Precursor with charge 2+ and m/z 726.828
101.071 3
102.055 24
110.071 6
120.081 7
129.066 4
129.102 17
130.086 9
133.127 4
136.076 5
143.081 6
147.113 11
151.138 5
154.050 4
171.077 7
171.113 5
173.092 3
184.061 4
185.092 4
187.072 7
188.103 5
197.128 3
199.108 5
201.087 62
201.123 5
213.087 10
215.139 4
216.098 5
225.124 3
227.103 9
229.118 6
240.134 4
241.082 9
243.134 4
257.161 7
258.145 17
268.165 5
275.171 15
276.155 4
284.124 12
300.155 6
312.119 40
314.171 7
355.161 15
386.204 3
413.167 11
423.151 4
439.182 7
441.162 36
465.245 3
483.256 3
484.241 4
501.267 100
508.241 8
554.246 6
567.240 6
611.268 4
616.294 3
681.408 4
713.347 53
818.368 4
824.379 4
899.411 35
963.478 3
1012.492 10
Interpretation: [Gln->pyro-Glu]-QEAELGEPDPEQK
P(correct): 0.99
PTMs: cyclisation to pyroglutamate on the N-terminus
Molecular formula: C61H93N15O26
Theoretical neutral mass: 1451.6416 Da
Explained intensity: 84%
From protein: Myosin phosphatase Rho-interacting protein (MPRIP, Q6WCQ1)
Location: 515-527
Precursor neutral mass: 1451.641 Da
Peak annotations: 101.07 [imm. Q] | 102.06 [imm. E] | 129.10 [y1-H2O] | 130.09 [y1-NH3] | 147.11 [y1] | 171.11 [internal-LG] | 173.09 [internal-EA-CO] | 187.07 [internal-GE] | 199.11 [internal-EP-CO] | 201.09 [internal-EA] | 213.09 [a2] | 215.14 [internal-EL-CO] | 225.12 [internal-EL-H2O] | 227.10 [internal-EP] | 241.08 [b2] | 243.13 [internal-EL] | 257.16 [y2-H2O] | 258.15 [y2-NH3] | 275.17 [y2] | 284.12 [a3] | 300.16 [internal-ELG] | 312.12 [b3] | 314.17 [internal-AEL] | 355.16 [internal-PEQ] | 386.20 [y3-H2O] | 413.17 [a4] | 423.15 [b4-H2O] | 439.18 [internal-EPDP] | 441.16 [b4] | 483.26 [y4-H2O] | 484.24 [y4-NH3] | 501.27 [y4] | 554.25 [b5] | 567.24 [internal-PDPEQ] | 611.27 [b6] | 616.29 [y5] | 713.35 [y6] | 824.38 [y7-H2O] | 899.41 [y8] | 1012.49 [y9]

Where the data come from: The sample under study is from Homo sapiens. Sample conditions: material: T lymphocyte nuclei; extract: TiO2 phosphopeptide enrichment; silac mix: resting vs IL-2 stimulated 5 min. Enzyme: trypsin. Fragmentation: HCD.